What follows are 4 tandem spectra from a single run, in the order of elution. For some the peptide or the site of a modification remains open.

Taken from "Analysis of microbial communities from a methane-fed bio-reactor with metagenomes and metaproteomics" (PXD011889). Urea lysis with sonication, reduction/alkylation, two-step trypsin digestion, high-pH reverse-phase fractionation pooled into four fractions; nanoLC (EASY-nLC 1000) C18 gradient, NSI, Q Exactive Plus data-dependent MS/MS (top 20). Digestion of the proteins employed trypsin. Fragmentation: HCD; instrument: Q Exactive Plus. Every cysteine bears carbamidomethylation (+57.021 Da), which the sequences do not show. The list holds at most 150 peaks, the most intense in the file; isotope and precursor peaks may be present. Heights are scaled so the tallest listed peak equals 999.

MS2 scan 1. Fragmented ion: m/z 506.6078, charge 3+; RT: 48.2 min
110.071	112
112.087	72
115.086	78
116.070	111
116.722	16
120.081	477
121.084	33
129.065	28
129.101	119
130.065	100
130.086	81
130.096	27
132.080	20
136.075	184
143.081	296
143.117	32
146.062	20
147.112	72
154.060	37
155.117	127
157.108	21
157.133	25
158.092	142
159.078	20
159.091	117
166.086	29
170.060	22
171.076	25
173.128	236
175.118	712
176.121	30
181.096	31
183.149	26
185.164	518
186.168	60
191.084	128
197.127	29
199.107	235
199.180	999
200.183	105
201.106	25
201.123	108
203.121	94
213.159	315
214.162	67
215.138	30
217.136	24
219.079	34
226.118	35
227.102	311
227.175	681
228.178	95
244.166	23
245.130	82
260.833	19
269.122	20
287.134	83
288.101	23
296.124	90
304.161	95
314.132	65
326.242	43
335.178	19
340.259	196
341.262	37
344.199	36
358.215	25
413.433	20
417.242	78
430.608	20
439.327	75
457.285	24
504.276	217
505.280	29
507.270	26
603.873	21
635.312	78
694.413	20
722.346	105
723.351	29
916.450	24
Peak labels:
y1+ +R: 175.118
y2+ +E: 304.161
y3+ +L: 417.242
y4+ +S: 504.276
y5+ +M: 635.312
y6+ +S: 722.346
b2+ +LI: 227.175
b3+ +L: 340.259
b4+ +V: 439.327
y1-H2O+: 157.108
y1-NH3+: 158.092
y2-NH3+: 287.134
a2+: 199.180
int SL-CO: 173.128
int LV-CO: 185.164
int SM-CO: 191.084
int PE-CO: 199.107
int SL: 201.123
int LV: 213.159
int SM: 219.079
int PE: 227.102
int PES-H2O: 296.124
int PES: 314.132
int ILV: 326.242
int LVM: 344.199
int ILVM: 457.285
immonium R-NH3: 112.087
y1+ 13C: 176.121
int LV-CO 13C: 186.168
a2+ 13C: 200.183
int LV 13C: 214.162
b2+ 13C: 228.178
b3+ 13C: 341.262
y4+ 13C: 505.280
y6+ 13C: 723.351
Possible identities:
1. LILVMPESMSLER (low, 50%)
2. LILVMPESMSIER (low, 50%)

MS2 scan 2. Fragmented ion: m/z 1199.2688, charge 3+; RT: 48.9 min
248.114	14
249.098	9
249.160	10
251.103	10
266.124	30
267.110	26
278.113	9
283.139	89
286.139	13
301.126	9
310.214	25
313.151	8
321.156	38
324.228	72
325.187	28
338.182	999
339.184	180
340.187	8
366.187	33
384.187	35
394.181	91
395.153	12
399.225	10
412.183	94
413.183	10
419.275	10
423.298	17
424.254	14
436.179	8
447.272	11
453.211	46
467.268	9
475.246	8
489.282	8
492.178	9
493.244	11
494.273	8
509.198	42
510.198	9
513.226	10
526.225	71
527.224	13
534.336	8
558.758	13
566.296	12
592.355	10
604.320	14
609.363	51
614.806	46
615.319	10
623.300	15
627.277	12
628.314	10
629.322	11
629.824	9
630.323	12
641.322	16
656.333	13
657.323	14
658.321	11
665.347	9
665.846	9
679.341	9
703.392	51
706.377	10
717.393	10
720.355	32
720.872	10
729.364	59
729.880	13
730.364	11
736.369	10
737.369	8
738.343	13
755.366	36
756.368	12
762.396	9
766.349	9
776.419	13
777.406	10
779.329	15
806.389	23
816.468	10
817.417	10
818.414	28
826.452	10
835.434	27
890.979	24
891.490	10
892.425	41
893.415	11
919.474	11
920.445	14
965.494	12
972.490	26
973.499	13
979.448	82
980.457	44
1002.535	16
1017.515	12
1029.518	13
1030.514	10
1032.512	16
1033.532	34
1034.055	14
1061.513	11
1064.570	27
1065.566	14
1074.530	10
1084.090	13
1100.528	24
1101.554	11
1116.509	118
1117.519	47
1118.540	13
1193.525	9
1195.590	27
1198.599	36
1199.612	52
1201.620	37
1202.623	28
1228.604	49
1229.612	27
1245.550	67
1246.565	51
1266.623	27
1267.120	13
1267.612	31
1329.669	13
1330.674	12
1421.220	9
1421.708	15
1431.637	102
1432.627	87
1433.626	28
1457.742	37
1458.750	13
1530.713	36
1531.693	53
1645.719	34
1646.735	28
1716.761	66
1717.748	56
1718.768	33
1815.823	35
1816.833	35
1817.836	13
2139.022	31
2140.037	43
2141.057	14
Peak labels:
y2+ +YR: 338.182
y3+ +D: 453.211
y4+ +I: 566.296
y5+ +Y: 729.364
y6+ +Y: 892.425
y7+ +S: 979.448
y8+ +H: 1116.509
y8++: 558.758
y9+ +E: 1245.550
y10+ +W: 1431.637
y11+ +V: 1530.713
y12+ +D: 1645.719
y13+ +A: 1716.761
y14+ +V: 1815.823
y17+ +PLL: 2139.022
y21++: 1266.623
y24++ +PLV: 1421.220
b6+: 641.322
b7+ +N: 755.366
b9+ +PL: 965.494
b10+ +V: 1064.570
b11+ +H: 1201.620
b13+ +GA: 1329.669
b13++: 665.347
b14+ +Q: 1457.742
b17++ +PLL: 890.979
b20++ +VAD: 1033.532
y2-NH3+: 321.156
y3-NH3+: 436.179
y17-NH3++: 1061.513
b5-H2O+: 494.273
b7-NH3+: 738.343
b13-H2O++: 656.333
b14-NH3++: 720.872
int EH-H2O: 249.098
int SY: 251.103
int HGA: 266.124
int EH: 267.110
int PNA: 283.139
int VAD: 286.139
int PLV: 310.214
int TPN: 313.151
int PLL: 324.228
int NPL: 325.187
int TPNA: 384.187
int HGAQ: 394.181
int LVAD: 399.225
int PNAE: 412.183
int PLLV: 423.298
int NPLV: 424.254
int PLVH: 447.272
int PNAEN: 526.225
int PLLVAD: 609.363
y2+ 13C: 339.184
y2+ 13C2: 340.187
int PNAE 13C: 413.183
int PNAEN 13C: 527.224
b13++ 13C: 665.846
y5+ 13C: 730.364
b7+ 13C: 756.368
y7+ 13C: 980.457
b10+ 13C: 1065.566
y8+ 13C: 1117.519
b11+ 13C: 1202.623
y21++ 13C: 1267.120
y21++ 13C2: 1267.612
b13+ 13C: 1330.674
b14+ 13C: 1458.750
y12+ 13C: 1646.735
y14+ 13C: 1816.833
y14+ 13C2: 1817.836
y17+ 13C: 2140.037
y17+ 13C2: 2141.057
Possible identities:
1. KTPNAENPLVHGAQPLLVADVWEHSYYIDYR (very high, 99%)
Mods: none; Error: -1.4 ppm

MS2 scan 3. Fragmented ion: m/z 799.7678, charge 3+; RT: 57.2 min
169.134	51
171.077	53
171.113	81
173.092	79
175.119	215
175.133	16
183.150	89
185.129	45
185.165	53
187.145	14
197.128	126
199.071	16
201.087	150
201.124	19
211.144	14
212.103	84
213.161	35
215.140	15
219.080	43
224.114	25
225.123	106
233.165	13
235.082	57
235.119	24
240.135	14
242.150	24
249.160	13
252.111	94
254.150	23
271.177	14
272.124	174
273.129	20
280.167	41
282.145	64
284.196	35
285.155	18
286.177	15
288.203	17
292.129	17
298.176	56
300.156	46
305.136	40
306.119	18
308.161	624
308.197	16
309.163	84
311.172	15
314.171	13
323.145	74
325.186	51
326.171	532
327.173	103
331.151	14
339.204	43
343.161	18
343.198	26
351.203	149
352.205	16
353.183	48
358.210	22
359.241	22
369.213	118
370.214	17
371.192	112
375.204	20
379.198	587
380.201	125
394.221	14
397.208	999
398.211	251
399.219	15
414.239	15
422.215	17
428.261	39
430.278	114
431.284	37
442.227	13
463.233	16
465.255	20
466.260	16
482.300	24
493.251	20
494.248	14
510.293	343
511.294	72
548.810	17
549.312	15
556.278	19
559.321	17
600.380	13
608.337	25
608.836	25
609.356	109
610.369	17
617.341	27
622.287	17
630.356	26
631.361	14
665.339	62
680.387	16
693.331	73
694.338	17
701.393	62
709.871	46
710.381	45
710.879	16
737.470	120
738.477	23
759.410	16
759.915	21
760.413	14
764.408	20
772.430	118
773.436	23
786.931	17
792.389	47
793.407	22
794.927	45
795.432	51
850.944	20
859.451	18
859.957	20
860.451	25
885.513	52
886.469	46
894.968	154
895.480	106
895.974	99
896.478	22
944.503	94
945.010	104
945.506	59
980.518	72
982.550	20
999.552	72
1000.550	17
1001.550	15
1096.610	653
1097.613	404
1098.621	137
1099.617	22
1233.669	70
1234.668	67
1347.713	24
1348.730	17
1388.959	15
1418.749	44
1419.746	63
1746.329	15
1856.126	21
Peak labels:
y1+ +R: 175.119
y2+ +L: 288.203
y3+ +A: 359.241
y4+ +A: 430.278
y5+ +E: 559.321
y5++: 280.167
y6+ +A: 630.356
y7+ +A: 701.393
y7++: 351.203
y8+ +A: 772.430
y9+ +I: 885.513
y10+ +N: 999.552
y11+ +P: 1096.610
y11++: 548.810
y12+ +H: 1233.669
y12++: 617.341
y13+ +N: 1347.713
b2+ +(-17.03)-QI: 225.123
y2-NH3+: 271.177
y12-H2O++: 608.337
a2+: 197.128
int AEA: 272.124
int VAE-H2O: 282.145
int ALV: 284.196
int VAE: 300.156
int PNI: 325.186
int AAAE: 343.161
int VAEA: 371.192
int AEA 13C: 273.129
y4+ 13C: 431.284
y11++ 13C: 549.312
y12-H2O++ 13C: 608.836
y6+ 13C: 631.361
y8+ 13C: 773.436
y10+ 13C: 1000.550
y10+ 13C2: 1001.550
y11+ 13C: 1097.613
y11+ 13C2: 1098.621
y11+ 13C3: 1099.617
y12+ 13C: 1234.668
Possible identities:
1. (-17.03)-QIAALVAEAVTNHPNIAAAEAALR (very high, 99%)
Mods: cyclisation to pyroglutamate on the N-terminus; Error: +0.2 ppm

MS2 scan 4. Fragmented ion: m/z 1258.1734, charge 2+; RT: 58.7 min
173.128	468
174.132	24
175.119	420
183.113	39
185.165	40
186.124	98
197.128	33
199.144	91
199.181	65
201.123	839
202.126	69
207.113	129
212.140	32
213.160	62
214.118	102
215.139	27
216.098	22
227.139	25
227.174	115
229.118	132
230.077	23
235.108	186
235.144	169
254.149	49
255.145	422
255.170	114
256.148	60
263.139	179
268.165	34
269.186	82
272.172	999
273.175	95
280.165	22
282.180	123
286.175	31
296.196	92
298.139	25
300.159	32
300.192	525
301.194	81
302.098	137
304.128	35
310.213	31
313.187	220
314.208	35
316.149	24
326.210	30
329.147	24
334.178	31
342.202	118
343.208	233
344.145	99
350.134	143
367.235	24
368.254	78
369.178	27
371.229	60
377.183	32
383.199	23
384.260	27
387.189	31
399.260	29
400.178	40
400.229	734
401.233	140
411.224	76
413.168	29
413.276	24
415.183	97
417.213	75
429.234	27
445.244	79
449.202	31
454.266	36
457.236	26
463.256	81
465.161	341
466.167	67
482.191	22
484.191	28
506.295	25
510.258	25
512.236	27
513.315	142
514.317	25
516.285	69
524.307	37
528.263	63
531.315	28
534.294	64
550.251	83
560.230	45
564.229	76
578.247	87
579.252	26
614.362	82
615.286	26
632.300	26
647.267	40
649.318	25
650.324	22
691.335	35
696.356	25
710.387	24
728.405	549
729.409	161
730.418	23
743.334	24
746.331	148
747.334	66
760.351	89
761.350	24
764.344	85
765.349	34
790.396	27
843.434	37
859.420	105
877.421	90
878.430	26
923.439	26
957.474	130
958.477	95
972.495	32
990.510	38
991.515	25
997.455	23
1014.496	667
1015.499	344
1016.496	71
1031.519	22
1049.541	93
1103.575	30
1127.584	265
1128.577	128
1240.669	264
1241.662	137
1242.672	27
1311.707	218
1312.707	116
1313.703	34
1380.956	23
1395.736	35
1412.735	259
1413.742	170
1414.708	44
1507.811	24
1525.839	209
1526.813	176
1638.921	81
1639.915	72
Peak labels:
y1+ +R: 175.119
y2+ +P: 272.172
y3+ +A: 343.208
y4+ +G: 400.229
y5+ +I: 513.315
y6+ +T: 614.362
y7+ +N: 728.405
y8+ +D: 843.434
y9+ +N: 957.474
y10+ +G: 1014.496
y11+ +I: 1127.584
y12+ +L: 1240.669
y13+ +A: 1311.707
y14+ +T: 1412.735
y15+ +L: 1525.839
y16+ +L: 1638.921
b2+ +SL: 201.123
b3+ +V: 300.192
b4+ +Y: 463.256
b5+ +A: 534.294
b6+ +D: 649.318
b7+ +D: 764.344
b8+ +L: 877.421
b9+ +L: 990.510
y2-NH3+: 255.145
y4-NH3+: 383.199
y7-H2O+: 710.387
y10-NH3+: 997.455
y14-NH3+: 1395.736
y15-H2O+: 1507.811
b2-H2O+: 183.113
b3-H2O+: 282.180
b4-H2O+: 445.244
b5-H2O+: 516.285
b7-H2O+: 746.331
b8-H2O+: 859.420
b9-H2O+: 972.495
a2+: 173.128
a5+: 506.295
int LV-CO: 185.165
int LT-H2O: 197.128
int LL-CO: 199.181
int YA-CO: 207.113
int LV: 213.160
int LT: 215.139
int NT: 216.098
int LL: 227.174
int DL: 229.118
int ND: 230.077
int YA: 235.108
int VY-CO: 235.144
int VY: 263.139
int LTA-H2O: 268.165
int LTA: 286.175
int ADD: 302.098
int VYA: 334.178
int DLL: 342.202
int DDL: 344.145
int YAD: 350.134
int LLTA: 399.260
int ADDL: 415.183
int VYAD: 449.202
int YADD: 465.161
a2+ 13C: 174.132
b2+ 13C: 202.126
y2-NH3+ 13C: 256.148
y2+ 13C: 273.175
b3+ 13C: 301.194
y4+ 13C: 401.233
int YADD 13C: 466.167
y5+ 13C: 514.317
y7+ 13C: 729.409
y7+ 13C2: 730.418
b7-H2O+ 13C: 747.334
b7+ 13C: 765.349
b8+ 13C: 878.430
y9+ 13C: 958.477
b9+ 13C: 991.515
y10+ 13C: 1015.499
y10+ 13C2: 1016.496
y13+ 13C: 1312.707
y13+ 13C2: 1313.703
y14+ 13C: 1413.742
y16+ 13C: 1639.915
Possible identities:
1. SLVYADDLLLTALIGNDNTIGAPR (very high, 99%)
Mods: none; Error: -0.3 ppm